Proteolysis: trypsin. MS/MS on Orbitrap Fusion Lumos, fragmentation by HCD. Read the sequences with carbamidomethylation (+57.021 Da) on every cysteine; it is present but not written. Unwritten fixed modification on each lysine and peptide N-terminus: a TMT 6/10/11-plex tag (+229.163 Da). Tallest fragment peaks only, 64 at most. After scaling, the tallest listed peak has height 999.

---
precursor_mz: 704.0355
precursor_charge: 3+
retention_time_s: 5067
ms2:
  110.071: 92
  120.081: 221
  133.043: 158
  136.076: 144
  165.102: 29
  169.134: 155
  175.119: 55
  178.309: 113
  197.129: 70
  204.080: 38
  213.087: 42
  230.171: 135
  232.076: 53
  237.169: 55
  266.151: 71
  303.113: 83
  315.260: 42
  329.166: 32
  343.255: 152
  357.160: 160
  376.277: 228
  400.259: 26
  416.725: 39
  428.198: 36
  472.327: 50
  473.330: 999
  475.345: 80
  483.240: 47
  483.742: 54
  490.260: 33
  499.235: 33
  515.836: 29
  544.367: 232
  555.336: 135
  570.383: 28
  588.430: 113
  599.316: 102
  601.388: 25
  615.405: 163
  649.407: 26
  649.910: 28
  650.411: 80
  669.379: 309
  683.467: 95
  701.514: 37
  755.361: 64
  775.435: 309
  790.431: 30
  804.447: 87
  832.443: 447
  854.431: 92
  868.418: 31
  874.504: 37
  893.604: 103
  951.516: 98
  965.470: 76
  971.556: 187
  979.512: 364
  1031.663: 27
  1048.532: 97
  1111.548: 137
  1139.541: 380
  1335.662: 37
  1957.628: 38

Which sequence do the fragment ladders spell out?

Precursor record: m/z 704.0355 | charge 3+ | neutral mass 2109.085 Da.

Take water plus a proton (19.018) as the start and read the y series from the C-terminus:
y1 376.277: +357.259 = K(+229.16)
y2 473.330: +97.053 = P
y3 544.367: +71.037 = A
y4 615.405: +71.038 = A
y5 775.435: +160.030 = C(+57.02)
y6 874.504: +99.069 = V
y7 971.556: +97.052 = P
Going from the last y ion to the whole peptide (MH+): 1138.54 = a gap of unknown composition

b-ion series, N-terminus onward, starting at 1.007 (a proton):
b1 343.255: +342.248 = L/I with the terminal +229.16
b3 555.336: +212.081 = a gap that fits D + P (order open)
b4 669.379: +114.043 = N
b5 832.443: +163.064 = Y
b6 979.512: +147.069 = F
b7 1139.541: +160.029 = C(+57.02)
b9 1335.662: +196.121 = a gap that fits P + V (order open)

That gives L<gap 212.081>NYFCPVCAAPK; these steps do not settle the rest. L = Leu or Ile.

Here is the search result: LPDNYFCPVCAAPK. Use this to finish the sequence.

The gap of 212.081 is PD, calculated 212.080.
The whole peptide comes to 2109.079 Da, against 2109.085 measured.

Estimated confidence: firm, 99%
Fragment assignments:
- immonium F, 120.08
- immonium C(cam), 133.04
- immonium Y, 136.08
- internal PV-CO, 169.13
- internal PV, 197.13
- internal CA-CO, 204.08
- internal PD, 213.09
- cleaved tag, 230.17
- internal CA, 232.08
- y2(2+), 237.17
- internal CAA, 303.11
- a1, 315.26
- b1, 343.26
- internal CPV, 357.16
- y1, 376.28
- internal PVCA, 428.20
- y2, 473.33
- internal PVCAA, 499.24
- y3, 544.37
- b3, 555.34
- y4, 615.41
- b4, 669.38
- y5, 775.44
- a5, 804.45
- b5, 832.44
- y6, 874.50
- a6, 951.52
- y7, 971.56
- b6, 979.51
- a7, 1111.55
- b7, 1139.54
- b9, 1335.66